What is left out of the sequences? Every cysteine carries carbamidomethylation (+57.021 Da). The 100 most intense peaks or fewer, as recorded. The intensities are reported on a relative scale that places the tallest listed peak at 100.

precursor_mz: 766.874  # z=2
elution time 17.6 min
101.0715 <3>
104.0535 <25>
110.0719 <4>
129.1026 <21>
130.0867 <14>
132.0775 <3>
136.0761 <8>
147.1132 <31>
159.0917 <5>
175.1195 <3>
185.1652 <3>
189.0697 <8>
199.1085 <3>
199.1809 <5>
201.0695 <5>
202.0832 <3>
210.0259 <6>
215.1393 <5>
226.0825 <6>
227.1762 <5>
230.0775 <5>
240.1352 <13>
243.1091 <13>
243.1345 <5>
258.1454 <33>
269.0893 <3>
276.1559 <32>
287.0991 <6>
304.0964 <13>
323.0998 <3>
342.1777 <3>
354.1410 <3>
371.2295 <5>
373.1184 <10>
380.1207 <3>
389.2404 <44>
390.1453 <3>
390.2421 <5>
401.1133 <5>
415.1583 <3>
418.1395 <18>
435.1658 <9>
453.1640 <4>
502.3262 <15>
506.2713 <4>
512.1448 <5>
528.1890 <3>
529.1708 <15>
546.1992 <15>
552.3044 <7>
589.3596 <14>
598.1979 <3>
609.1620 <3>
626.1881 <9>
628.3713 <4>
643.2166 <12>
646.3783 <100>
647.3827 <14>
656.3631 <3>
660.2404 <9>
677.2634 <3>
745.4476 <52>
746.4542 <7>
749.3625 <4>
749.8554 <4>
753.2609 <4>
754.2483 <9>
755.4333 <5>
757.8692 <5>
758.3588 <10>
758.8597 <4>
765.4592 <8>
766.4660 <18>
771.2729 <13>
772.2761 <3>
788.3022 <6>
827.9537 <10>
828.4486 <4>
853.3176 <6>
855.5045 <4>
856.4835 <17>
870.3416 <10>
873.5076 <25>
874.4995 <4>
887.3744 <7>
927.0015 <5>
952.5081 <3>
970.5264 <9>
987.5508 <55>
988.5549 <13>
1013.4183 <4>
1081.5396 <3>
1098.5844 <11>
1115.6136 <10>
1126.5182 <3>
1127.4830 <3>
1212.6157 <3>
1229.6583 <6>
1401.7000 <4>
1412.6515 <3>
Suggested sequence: MGDNQNQVGSILEK
Estimated probability: 0.99
Theoretical neutral mass: 1531.7301 Da
Backbone bonds with an ion: 13 of 13
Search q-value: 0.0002
From protein: Osmiophilic body protein G377 (PF3D7_1250100, Q8I4T3)
Taxon: Plasmodium falciparum
Stretches of unproven order: none
Fragment assignments: 101.0715 -> immonium Q, 104.0535 -> immonium M, 129.1026 -> y1-18, 130.0867 -> y1-17, 147.1132 -> y1, 189.0697 -> b2, 199.1809 -> internal IL-28, 202.0832 -> internal DN-28, 215.1393 -> internal LE-28, 227.1762 -> internal IL, 230.0775 -> internal DN, 243.1091 -> internal NQ, 243.1345 -> internal LE, 258.1454 -> y2-18, 276.1559 -> y2, 287.0991 -> internal GDN, 304.0964 -> b3, 342.1777 -> internal NQV, 371.2295 -> y3-18, 389.2404 -> y3, 390.1453 -> a4, 390.2421 -> y3 iso1, 401.1133 -> b4-17, 415.1583 -> internal GDNQ, 418.1395 -> b4, 502.3262 -> y4, 528.1890 -> b5-18, 529.1708 -> b5-17, 546.1992 -> b5, 589.3596 -> y5, 628.3713 -> y6-18, 643.2166 -> b6-17, 646.3783 -> y6, 647.3827 -> y6 iso1, 660.2404 -> b6, 745.4476 -> y7, 746.4542 -> y7 iso1, 757.8692 -> p-18(2+), 758.3588 -> p-17(2+), 758.8597 -> p-17(2+) iso1, 771.2729 -> b7-17, 772.2761 -> b7-17 iso1, 788.3022 -> b7, 856.4835 -> y8-17, 870.3416 -> b8-17, 873.5076 -> y8, 887.3744 -> b8, 970.5264 -> y9-17, 987.5508 -> y9, 988.5549 -> y9 iso1, 1013.4183 -> b10-18, 1098.5844 -> y10-17, 1115.6136 -> y10, 1127.4830 -> b11-17, 1212.6157 -> y11-17, 1229.6583 -> y11, 1401.7000 -> y13

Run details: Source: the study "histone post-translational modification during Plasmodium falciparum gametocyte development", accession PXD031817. Source species: Plasmodium falciparum 3D7. Recorded for this sample: strain: 3D7; material: gametocytes; extract: acid-extracted histones, in-gel digest. Cleavage enzyme: trypsin. Spectra were acquired on Q Exactive Plus.